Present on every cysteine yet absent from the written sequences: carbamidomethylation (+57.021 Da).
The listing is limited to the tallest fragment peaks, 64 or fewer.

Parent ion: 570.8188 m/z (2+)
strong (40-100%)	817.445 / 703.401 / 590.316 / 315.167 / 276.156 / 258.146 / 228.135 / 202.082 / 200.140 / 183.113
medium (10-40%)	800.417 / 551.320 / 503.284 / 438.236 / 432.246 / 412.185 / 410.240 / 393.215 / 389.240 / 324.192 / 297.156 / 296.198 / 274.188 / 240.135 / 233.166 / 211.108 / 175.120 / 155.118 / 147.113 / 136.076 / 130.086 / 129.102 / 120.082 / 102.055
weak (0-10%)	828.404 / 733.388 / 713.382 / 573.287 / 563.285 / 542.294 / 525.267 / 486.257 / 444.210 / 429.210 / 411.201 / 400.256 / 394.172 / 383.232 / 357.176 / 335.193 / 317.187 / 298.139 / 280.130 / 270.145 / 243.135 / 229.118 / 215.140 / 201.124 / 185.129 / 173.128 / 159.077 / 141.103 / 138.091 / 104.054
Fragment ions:
102.055 immonium E
129.102 y1-H2O
130.086 y1-NH3
147.113 y1
173.128 internal LS-CO
183.113 a2
200.140 internal IN-CO
201.124 internal LS
202.082 internal SN
211.108 b2
215.140 internal IE-CO
228.135 internal IN
243.135 internal IE
258.146 y2-H2O
276.156 y2
296.198 a3
297.156 internal NLS-H2O
315.167 internal NLS
324.192 b3
357.176 internal NIE
389.240 y3
410.240 a4
429.210 internal NLSN
438.236 b4
444.210 internal SNIE
486.257 y4-NH3
503.284 y4
551.320 b5
573.287 y5-NH3
590.316 y5
703.401 y6
800.417 y7-NH3
817.445 y7
Peptide candidates: {"[Gln->pyro-Glu]-QVINLSNIEK": "secure"}
Molecular formula: C50H85N13O17; Calculated monoisotopic mass: 1139.6186 Da; Share of listed intensity explained: 78%; Cleavages seen: 8 of 9; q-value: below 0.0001; Protein: Uridylate kinase (HMPREF9195_01489, A0AA87NPX6); Neutral mass: 1139.623 Da
Looks chimeric with: FISAESEVLAVMPSTK, 3+, precursor 570.30. Ions: y3 335.193, y4 432.246, y5 563.285, y7 733.388

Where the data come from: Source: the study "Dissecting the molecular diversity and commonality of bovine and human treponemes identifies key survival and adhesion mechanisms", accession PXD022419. Comparative genomics of bovine digital dermatitis treponemes, human treponemes and a bovine gastrointestinal treponeme, supported by shotgun proteomics of the sequenced strains grown in routine culture. Proteomes were used to confirm expression of genes unique to bovine strains, such as the phosphate utilisation cluster and the mannuronic acid sugar pathway. Experimental condition: material: cell pellet. Proteolysis: trypsin. MS/MS acquired on Q Exactive.